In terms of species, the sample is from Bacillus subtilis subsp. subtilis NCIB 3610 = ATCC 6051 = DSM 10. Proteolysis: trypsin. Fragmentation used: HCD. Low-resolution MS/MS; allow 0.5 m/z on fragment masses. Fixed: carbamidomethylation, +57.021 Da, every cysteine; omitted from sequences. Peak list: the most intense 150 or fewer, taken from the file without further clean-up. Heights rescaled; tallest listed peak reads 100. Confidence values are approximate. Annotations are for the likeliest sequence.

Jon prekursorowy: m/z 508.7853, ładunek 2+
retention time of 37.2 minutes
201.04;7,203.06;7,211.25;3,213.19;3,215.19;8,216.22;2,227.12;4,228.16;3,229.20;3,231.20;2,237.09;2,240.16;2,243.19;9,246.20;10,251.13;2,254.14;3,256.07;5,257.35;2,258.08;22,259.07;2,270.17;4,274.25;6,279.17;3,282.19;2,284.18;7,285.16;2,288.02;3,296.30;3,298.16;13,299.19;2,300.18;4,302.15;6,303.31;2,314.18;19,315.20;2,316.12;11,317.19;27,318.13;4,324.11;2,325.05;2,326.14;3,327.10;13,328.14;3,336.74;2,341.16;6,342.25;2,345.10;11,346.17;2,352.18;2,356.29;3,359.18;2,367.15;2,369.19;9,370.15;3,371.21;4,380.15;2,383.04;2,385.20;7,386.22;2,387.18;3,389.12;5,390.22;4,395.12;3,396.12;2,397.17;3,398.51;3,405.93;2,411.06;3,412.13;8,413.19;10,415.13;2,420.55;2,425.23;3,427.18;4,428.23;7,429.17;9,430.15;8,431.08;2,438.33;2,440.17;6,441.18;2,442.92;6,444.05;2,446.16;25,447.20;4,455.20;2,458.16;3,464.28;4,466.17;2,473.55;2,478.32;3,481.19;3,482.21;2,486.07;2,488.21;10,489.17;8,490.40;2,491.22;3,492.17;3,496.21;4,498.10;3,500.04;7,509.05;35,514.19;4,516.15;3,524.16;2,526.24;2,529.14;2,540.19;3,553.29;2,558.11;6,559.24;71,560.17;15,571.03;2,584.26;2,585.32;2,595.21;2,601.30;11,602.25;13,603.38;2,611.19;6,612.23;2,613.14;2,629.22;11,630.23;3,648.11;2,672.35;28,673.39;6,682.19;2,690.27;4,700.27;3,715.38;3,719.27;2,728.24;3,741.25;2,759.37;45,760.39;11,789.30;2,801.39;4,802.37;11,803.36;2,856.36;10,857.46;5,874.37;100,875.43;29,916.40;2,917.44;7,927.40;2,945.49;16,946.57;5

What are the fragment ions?
246.20 -> y2 +VK; 317.19 -> y3 +A; 446.16 -> y4 +E; 559.24 -> y5 +L; 672.35 -> y6 +I; 759.37 -> y7 +S; 874.37 -> y8 +D; 945.49 -> y9 +A; 258.08 -> b3 +AAD; 345.10 -> b4 +S; 458.16 -> b5 +I; 700.27 -> b7 +LE; 300.18 -> y3-NH3; 428.23 -> y4-H2O; 429.17 -> y4-NH3; 327.10 -> b4-H2O; 440.17 -> b5-H2O; 441.18 -> b5-H2O iso1; 447.20 -> y4 iso1; 560.17 -> y5 iso1; 673.39 -> y6 iso1; 760.39 -> y7 iso1; 875.43 -> y8 iso1; 946.57 -> y9 iso1

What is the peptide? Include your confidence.
AADSILEAVK [99%]